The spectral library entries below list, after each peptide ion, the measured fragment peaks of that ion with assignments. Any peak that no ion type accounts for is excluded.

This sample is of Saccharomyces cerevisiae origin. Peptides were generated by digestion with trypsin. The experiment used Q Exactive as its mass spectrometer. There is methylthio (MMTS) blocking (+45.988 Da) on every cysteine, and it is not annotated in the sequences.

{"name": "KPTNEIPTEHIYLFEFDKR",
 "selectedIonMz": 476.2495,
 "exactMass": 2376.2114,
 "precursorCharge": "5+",
 "peaks": [[175.118, 25, "y1"], [226.154, 12, "b2"], [303.213, 67, "y2"], [368.155, 6, "internal-TEH"], [418.241, 6, "y3"], [441.245, 6, "b4"], [442.190, 17, "internal-PTNE"], [465.206, 20, "internal-PTEH"], [553.263, 13, "b5-NH3"], [565.307, 28, "y4"], [570.286, 100, "b5"], [578.289, 23, "internal-PTEHI"], [694.350, 26, "y5"], [741.353, 18, "internal-PTEHIY"], [841.413, 37, "y6"], [954.503, 13, "y7"], [1117.561, 17, "y8"]]}
Conf.: firm

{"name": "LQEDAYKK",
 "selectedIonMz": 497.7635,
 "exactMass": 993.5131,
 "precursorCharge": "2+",
 "peaks": [[84.081, 23, "immonium K-NH3"], [86.097, 100, "immonium L/I"], [129.102, 24, "y1-H2O"], [130.086, 4, "y1-NH3"], [147.112, 5, "y1"], [225.122, 4, "b2-NH3"], [242.148, 14, "b2"], [275.207, 6, "y2"], [292.164, 3, "internal-YK"], [316.113, 3, "internal-EDA"], [432.217, 4, "y7-H2O 2+"], [432.710, 5, "y7-NH3 2+"], [479.177, 3, "internal-EDAY"], [509.306, 5, "y4"], [624.331, 3, "y5"], [753.372, 33, "y6"], [864.408, 11, "y7-NH3"], [881.438, 5, "y7"]]}
Conf.: firm

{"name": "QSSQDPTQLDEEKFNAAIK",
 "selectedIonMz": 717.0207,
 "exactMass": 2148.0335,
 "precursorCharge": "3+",
 "peaks": [[188.103, 31, "a2"], [198.087, 52, "b2-H2O"], [199.070, 26, "b2-NH3"], [213.086, 11, "internal-DP"], [216.097, 41, "b2"], [260.196, 36, "y2"], [285.118, 34, "b3-H2O"], [303.130, 17, "b3"], [309.154, 16, "internal-PTQ-H2O"], [327.166, 29, "internal-PTQ"], [528.204, 80, "b5-H2O"], [555.274, 40, "internal-PTQLD"], [663.375, 38, "y6"], [711.345, 13, "precursor-NH3 3+"], [791.477, 30, "y7"], [802.420, 100, "y14 2+"], [854.372, 14, "b8-H2O"], [859.928, 32, "y15 2+"], [920.510, 13, "y8"], [967.454, 17, "b9-H2O"], [1049.556, 29, "y9"], [1164.581, 65, "y10"], [1277.669, 35, "y11"], [1278.679, 41, "y11 13C"]]}
Conf.: firm

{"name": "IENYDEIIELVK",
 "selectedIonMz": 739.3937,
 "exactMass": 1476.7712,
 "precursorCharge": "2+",
 "peaks": [[102.055, 14, "immonium E"], [129.102, 25, "y1-H2O"], [130.086, 12, "y1-NH3"], [136.075, 26, "immonium Y"], [147.112, 25, "y1"], [215.138, 100, "a2"], [226.082, 5, "internal-EN-H2O"], [243.133, 77, "b2"], [244.091, 11, "internal-EN"], [246.180, 14, "y2"], [250.118, 23, "internal-NY-CO"], [278.112, 13, "internal-NY"], [356.217, 16, "internal-EII"], [357.177, 29, "b3"], [358.161, 6, "internal-DEI"], [359.264, 25, "y3"], [488.305, 30, "y4"], [522.181, 14, "internal-ENYD"], [601.389, 39, "y5"], [618.241, 6, "b5-NH3"], [635.262, 6, "b5"], [714.470, 22, "y6"], [764.311, 6, "b6"], [843.512, 24, "y7"], [860.363, 5, "b7-NH3"], [877.394, 6, "b7"], [958.545, 49, "y8"], [1121.607, 22, "y9"], [1218.603, 6, "y10-NH3"], [1235.644, 42, "y10"], [1347.656, 6, "y11-NH3"], [1364.675, 6, "y11"], [1365.683, 6, "y11 13C"]]}
Conf.: firm

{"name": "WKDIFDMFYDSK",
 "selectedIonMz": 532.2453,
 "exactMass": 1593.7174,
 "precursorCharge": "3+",
 "peaks": [[120.081, 100, "immonium F"], [129.102, 28, "y1-H2O"], [130.086, 3, "y1-NH3"], [136.075, 14, "immonium Y"], [147.113, 13, "y1"], [159.091, 15, "immonium W"], [216.133, 8, "y2-H2O"], [234.144, 51, "y2"], [263.101, 3, "internal-FD"], [298.154, 9, "b2-NH3"], [315.181, 4, "b2"], [349.170, 22, "y3"], [394.683, 8, "b6-NH3 2+"], [413.183, 4, "b3-NH3"], [426.166, 9, "internal-FYD"], [430.207, 4, "b3"], [512.234, 39, "y4"], [543.290, 7, "b4"], [659.303, 41, "y5"], [790.341, 15, "y6"], [805.389, 12, "b6"], [905.371, 10, "y7"], [936.417, 3, "b7"]]}
Conf.: firm

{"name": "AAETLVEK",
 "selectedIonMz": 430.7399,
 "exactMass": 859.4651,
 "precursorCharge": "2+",
 "peaks": [[72.081, 14, "immonium V"], [84.081, 11, "immonium K-NH3"], [86.097, 66, "immonium L/I"], [102.055, 16, "immonium E"], [115.086, 100, "a2"], [129.102, 19, "y1-H2O"], [130.086, 11, "y1-NH3"], [143.081, 72, "b2"], [147.112, 35, "y1"], [173.092, 8, "internal-AE-CO"], [201.086, 8, "internal-AE"], [215.138, 5, "internal-TL"], [229.117, 5, "internal-VE"], [258.144, 19, "y2-H2O"], [276.155, 31, "y2"], [326.168, 10, "internal-ETL-H2O"], [344.180, 13, "internal-ETL"], [375.223, 21, "y3"], [443.249, 5, "internal-ETLV"], [488.307, 9, "y4"], [589.354, 28, "y5"], [700.381, 12, "y6-H2O"], [718.396, 36, "y6"], [789.430, 12, "y7"]]}
Conf.: firm